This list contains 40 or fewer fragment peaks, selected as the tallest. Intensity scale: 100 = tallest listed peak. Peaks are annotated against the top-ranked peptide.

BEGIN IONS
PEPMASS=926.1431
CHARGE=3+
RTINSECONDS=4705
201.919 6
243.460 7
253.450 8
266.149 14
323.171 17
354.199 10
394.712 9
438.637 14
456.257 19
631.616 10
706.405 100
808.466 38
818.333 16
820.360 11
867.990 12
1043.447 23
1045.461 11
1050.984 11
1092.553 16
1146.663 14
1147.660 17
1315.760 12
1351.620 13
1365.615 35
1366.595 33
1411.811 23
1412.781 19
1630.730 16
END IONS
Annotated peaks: int(APP) at 266.149 | int(PPQ) at 323.171 | y4+ at 456.257 | y14++ at 706.405 | y8+ at 808.466 | b7+ at 818.333 | b10+ at 1043.447 | y11+ at 1146.663 | y11+ M+1 at 1147.660 | b13+ at 1365.615 | y14+ at 1411.811 | b16+ at 1630.730
Match: YSEATEHPGAPPQPPAPLQPALAPPSR (confidence 60%)
Neutral mass: 2775.407 Da

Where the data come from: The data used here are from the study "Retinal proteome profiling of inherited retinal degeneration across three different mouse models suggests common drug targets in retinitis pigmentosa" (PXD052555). Sample species: Mus musculus. Frozen retinas ground in liquid nitrogen, lysed in SDC buffer, reduced with TCEP, alkylated with chloroacetamide, digested with Lys-C and trypsin, desalted on C18; label-free DDA LC-MS/MS on Q Exactive, MaxQuant/MaxLFQ quantification. Recorded for this sample: material: retina; genotype: Pde6b rd10 homozygous; health: retinitis pigmentosa model; time: postnatal day 38; setting: dark rearing to postnatal day 28, then cyclic light rearing for 9 days; sex: male. Proteins were proteolysed with trypsin. Precursors were fragmented using HCD; instrument: Q Exactive.